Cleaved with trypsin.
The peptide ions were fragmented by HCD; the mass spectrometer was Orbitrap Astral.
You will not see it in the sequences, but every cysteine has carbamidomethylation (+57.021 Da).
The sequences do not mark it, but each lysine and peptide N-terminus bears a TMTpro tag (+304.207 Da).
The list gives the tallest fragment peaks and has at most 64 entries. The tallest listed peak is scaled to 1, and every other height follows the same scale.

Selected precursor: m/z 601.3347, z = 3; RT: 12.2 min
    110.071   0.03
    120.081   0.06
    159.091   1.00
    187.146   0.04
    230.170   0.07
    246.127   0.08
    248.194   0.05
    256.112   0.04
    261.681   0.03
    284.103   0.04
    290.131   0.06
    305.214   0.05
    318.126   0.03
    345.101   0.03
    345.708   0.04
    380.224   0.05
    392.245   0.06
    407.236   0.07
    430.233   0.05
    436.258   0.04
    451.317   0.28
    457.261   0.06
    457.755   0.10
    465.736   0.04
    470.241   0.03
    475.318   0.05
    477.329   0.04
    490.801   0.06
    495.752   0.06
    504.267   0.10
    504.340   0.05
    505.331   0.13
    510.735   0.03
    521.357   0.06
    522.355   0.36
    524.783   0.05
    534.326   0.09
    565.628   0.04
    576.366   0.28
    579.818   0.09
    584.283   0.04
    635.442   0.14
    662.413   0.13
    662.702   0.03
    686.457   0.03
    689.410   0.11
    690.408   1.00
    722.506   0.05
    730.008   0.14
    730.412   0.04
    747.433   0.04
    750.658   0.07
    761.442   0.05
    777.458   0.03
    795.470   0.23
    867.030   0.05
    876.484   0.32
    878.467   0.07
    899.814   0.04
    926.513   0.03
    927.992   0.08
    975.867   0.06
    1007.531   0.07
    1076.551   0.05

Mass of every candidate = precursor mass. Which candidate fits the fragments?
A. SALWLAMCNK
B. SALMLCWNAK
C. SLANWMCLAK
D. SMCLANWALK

Candidate C. b and y ions that find a matching peak: 3 for A, 5 for B, 12 for C and 3 for D.

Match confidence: near certain
Fragment ions:
imm W 159.091
y2^2+ 261.681
internal WM-CO 290.131
intact tag 305.214
internal WM 318.126
b1 392.245
y1 451.317
a2 477.329
b2 505.331
y2 522.355
b3 576.366
y3 635.442
a4 662.413
b4 690.408
y4-H2O 777.458
y4 795.470
b5 876.484
y5 926.513
b6 1007.531